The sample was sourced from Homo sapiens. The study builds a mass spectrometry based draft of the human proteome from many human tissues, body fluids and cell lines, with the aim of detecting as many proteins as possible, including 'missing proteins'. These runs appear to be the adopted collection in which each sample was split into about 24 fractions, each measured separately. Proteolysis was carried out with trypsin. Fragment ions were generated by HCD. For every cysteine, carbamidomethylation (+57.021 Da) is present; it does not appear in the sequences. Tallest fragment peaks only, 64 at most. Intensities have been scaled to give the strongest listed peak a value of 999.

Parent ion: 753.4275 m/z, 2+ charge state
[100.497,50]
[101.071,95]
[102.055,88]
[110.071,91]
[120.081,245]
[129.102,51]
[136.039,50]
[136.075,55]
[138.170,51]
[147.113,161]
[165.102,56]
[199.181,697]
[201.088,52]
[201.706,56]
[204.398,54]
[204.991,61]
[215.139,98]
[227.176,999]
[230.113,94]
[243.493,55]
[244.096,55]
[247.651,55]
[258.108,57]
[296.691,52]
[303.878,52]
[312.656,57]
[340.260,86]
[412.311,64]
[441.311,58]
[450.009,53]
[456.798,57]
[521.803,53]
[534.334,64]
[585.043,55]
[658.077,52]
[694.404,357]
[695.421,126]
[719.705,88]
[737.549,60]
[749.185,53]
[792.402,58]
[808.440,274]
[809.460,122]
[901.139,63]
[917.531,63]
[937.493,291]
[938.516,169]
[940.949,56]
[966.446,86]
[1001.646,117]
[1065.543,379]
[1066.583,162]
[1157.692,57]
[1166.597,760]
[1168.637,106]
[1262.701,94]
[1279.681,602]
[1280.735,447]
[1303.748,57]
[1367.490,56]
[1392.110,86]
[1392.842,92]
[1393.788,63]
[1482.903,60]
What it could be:
1. ILLTQENPFFRK (confidence 99%)
Calculated mass: 1504.8402 Da | Share of listed intensity explained: 60% | Bond coverage: 7 of 11 | From protein: RNA cytosine C(5)-methyltransferase NSUN2 (NSUN2, Q08J23) | Position in protein: 629-640 | Neutral mass: 1504.840 Da
Annotated peaks:
b2: 227.176
y9: 1166.597
a2: 199.181
y10: 1279.681
y8: 1065.543
y5: 694.404
y7: 937.493
y6: 808.440
imm F: 120.081
y1: 147.113
internal-LT: 215.139
imm Q: 101.071
internal-TQ: 230.113
imm E: 102.055
b3: 340.260
b4: 441.311
internal-QE: 258.108
y1-H2O: 129.102